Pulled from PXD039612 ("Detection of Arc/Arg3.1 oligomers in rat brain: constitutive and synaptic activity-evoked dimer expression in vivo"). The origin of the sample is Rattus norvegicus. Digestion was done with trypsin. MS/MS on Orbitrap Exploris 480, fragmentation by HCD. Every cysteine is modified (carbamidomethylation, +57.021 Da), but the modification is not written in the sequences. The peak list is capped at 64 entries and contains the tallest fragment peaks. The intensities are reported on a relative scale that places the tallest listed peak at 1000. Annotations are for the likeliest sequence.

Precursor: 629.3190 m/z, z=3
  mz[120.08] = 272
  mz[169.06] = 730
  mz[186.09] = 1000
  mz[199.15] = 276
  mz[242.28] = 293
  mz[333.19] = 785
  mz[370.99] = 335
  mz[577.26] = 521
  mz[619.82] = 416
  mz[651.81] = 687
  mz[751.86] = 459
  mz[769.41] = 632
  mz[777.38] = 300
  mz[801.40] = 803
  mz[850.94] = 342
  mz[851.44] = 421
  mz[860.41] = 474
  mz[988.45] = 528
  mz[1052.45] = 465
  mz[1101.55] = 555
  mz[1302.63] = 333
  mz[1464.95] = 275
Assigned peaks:
b2-NH3	169.06
b2	186.09
VV internal	199.15
y3	333.19
y5	577.26
y11++	651.81
y13++	751.86
y14-CH4SO++	769.41
y7	777.38
y14++	801.40
y15++	850.94
y15++ isotope	851.44
y8-CH4SO	860.41
y11	1302.63
Possible identities: {"GQVVTVHLQM[Oxidation]SLEN[Deamidated]GTR": "98%"}
Modifications: oxidation on M10 and deamidation on N14
Monoisotopic mass: 1884.9364 Da
Precursor mass error: -0.6 ppm
Share of listed intensity explained: 71%
Bonds covered: 7 of 16
Protein's organism: Rattus norvegicus
Residues whose order the peaks leave open: G1-Q2, T5-V6, H7-M10, S11-L12, E13-N14, G15-R17